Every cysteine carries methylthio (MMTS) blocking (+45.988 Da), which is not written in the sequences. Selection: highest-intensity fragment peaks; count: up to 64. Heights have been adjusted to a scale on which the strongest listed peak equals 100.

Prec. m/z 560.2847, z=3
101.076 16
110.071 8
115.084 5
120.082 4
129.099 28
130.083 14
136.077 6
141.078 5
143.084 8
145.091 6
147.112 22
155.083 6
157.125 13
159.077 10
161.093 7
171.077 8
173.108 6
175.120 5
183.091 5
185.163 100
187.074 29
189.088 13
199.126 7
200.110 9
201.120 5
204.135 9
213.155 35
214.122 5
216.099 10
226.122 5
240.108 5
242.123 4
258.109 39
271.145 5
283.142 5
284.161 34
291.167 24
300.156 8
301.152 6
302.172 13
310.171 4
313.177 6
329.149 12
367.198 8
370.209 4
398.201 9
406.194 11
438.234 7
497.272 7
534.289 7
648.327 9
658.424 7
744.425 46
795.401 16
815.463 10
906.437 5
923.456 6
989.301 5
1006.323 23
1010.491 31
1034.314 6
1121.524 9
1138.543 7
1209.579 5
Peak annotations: Imm-F at 120.082; y1 at 147.112; a2 at 185.163; y2 at 204.135; int. ADA at 258.109; y3 at 291.167; int. LAD at 300.156; y7²⁺ at 398.201; y4 at 406.194; y5 at 534.289; y6 at 648.327; y7 at 795.401; y8-NH3 at 906.437; y8 at 923.456; y9 at 1010.491; y10-NH3 at 1121.524; y10 at 1138.543; y11 at 1209.579
Potential peptides:
- VLADAAQSQFNKDSGK [99%]
Elemental formula: C71H115N21O26; Error: +0.0 ppm; Backbone bonds with an ion: 11 of 15; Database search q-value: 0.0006

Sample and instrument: Species: Solanum tuberosum. Experimental condition: material: tuber tissue. Digested with trypsin. The instrument was Q Exactive.